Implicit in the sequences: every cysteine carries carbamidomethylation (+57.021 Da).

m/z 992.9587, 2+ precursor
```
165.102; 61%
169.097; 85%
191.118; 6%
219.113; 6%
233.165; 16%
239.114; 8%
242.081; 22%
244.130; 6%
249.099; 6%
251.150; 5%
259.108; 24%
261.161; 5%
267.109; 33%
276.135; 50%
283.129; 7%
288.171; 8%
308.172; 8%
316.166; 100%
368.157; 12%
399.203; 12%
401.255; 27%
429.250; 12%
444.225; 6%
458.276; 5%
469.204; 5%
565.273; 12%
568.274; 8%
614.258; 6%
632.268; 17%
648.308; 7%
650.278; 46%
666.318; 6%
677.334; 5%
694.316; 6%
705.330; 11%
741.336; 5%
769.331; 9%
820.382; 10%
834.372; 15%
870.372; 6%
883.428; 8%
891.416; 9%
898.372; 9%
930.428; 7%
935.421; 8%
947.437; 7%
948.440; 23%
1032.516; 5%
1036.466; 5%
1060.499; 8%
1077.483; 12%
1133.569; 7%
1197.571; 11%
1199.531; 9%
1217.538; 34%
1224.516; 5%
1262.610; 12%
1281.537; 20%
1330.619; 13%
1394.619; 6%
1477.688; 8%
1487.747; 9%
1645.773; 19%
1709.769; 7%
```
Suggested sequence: FQPAFIGM[Oxidation]EGAGIHETTY, probability 99%
Modifications: oxidation on M8; Elemental formula: C90H129N21O28S
Fragment assignments:
```
165.102; 61% [?]
169.097; 85% [?]
191.118; 6% [?]
219.113; 6% [?]
233.165; 16% [?]
239.114; 8% [?]
242.081; 22% [?]
244.130; 6% [?]
249.099; 6% [?]
251.150; 5% [?]
259.108; 24% [b2-NH3]
261.161; 5% [?]
267.109; 33% [?]
276.135; 50% [b2]
283.129; 7% [y2]
288.171; 8% [?]
308.172; 8% [internal GIH]
316.166; 100% [internal PAF]
368.157; 12% [internal HET]
399.203; 12% [?]
401.255; 27% [?]
429.250; 12% [internal PAFI]
444.225; 6% [b4]
458.276; 5% [?]
469.204; 5% [internal HETT]
565.273; 12% [?]
568.274; 8% [?]
614.258; 6% [?]
632.268; 17% [y5-H2O]
648.308; 7% [?]
650.278; 46% [y5]
666.318; 6% [?]
677.334; 5% [?]
694.316; 6% [?]
705.330; 11% [?]
741.336; 5% [?]
769.331; 9% [?]
820.382; 10% [y7]
834.372; 15% [?]
870.372; 6% [?]
883.428; 8% [?]
891.416; 9% [y8]
898.372; 9% [?]
930.428; 7% [y9-H2O]
935.421; 8% [?]
947.437; 7% [?]
948.440; 23% [y9]
1032.516; 5% [?]
1036.466; 5% [?]
1060.499; 8% [?]
1077.483; 12% [y10]
1133.569; 7% [?]
1197.571; 11% [?]
1199.531; 9% [?]
1217.538; 34% [y12-CH4SO]
1224.516; 5% [y11]
1262.610; 12% [?]
1281.537; 20% [y12]
1330.619; 13% [y13-CH4SO]
1394.619; 6% [y13]
1477.688; 8% [y14-CH4SO]
1487.747; 9% [?]
1645.773; 19% [y16-CH4SO]
1709.769; 7% [y16]
```

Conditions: Species of origin: Caenorhabditis elegans. Experimental condition: strain: syp-4::ha(ie29); gfp::cosa-1(meIs8); genotype: HA-tagged SYP-4, GFP-tagged COSA-1; material: meiotic nuclei from germline; time: young adult (48 hours after L1); medium: peptone-enriched nematode growth medium with E. coli OP50; treatment: bait: anti-HA antibody (SYP-4::HA); extract: anti-HA immunoprecipitation, in-gel digestion. The digest was prepared with chymotrypsin.